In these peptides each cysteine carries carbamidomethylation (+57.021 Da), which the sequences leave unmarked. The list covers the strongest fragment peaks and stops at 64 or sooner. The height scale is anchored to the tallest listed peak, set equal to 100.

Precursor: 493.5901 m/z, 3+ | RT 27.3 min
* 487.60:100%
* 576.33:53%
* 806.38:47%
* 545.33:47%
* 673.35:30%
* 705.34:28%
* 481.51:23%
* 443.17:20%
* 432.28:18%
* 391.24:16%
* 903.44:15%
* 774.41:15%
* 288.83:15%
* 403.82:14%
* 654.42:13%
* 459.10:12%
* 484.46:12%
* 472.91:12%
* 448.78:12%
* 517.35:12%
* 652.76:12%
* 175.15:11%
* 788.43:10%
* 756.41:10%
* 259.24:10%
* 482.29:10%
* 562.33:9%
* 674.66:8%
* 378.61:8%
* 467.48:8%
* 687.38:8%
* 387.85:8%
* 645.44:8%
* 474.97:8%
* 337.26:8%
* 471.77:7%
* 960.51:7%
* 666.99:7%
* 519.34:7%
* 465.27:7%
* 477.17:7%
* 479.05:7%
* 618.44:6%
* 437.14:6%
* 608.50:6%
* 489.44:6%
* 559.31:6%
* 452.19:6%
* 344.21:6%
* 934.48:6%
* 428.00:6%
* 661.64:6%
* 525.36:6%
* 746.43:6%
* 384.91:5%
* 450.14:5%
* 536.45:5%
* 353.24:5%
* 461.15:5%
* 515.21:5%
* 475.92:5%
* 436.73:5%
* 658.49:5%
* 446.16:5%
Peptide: SRTSIQTEGKTDR
Certainty: very strong
Other contenders: none
Modifications: none
Calculated mass: 1477.7485 Da
Error: -0.0 ppm
Cleavages seen: 9 of 12
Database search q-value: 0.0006
Protein: Catenin alpha-3 isoform X1 (CTNNA3, A0ABM5G0V6)
Position in protein: 648-660
Residues the ladder does not order: S1-R2, T3-S4, T11-D12
Explained peaks: 487.60 is prec-H2O+++ | 576.33 is y5+ | 806.38 is y7+ | 545.33 is b5+ | 673.35 is b6+ | 705.34 is y6+ | 432.28 is b4+ | 391.24 is y3+ | 903.44 is b8+ | 774.41 is b7+ | 288.83 is y5++ | 403.82 is y7++ | 517.35 is a5+ | 652.76 is b12++ | 175.15 is y1+ | 788.43 is y7-H2O+ | 756.41 is b7-H2O+ | 687.38 is y6-H2O+ or y12-H2O++ | 387.85 is b7++ | 337.26 is b6++ | 471.77 is b9-H2O++ | 960.51 is b9+ | 519.34 is y4+ | 618.44 is y11++ | 452.19 is b8++ | 934.48 is y8+ | 353.24 is y6++

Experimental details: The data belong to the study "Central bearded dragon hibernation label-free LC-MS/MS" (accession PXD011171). Species: Pogona vitticeps. Enzymatic digestion was performed using trypsin. Instrument for these spectra: Orbitrap Fusion Lumos. Low-resolution MS/MS; allow 0.5 m/z on fragment masses.